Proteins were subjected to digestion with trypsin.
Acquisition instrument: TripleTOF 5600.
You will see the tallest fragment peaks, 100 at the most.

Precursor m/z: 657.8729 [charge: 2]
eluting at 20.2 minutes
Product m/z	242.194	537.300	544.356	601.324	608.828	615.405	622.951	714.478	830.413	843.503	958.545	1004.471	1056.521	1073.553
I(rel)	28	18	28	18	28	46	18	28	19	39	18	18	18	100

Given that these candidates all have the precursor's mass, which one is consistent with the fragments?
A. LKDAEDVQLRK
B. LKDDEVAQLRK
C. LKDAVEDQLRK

Result: B, LKDDEVAQLRK.

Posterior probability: 99%
Fragment ions: y4 544.356, y5 615.405, y7 843.503, y8 958.545, y9 1073.553, y10++ 601.324, y9-NH3 1056.521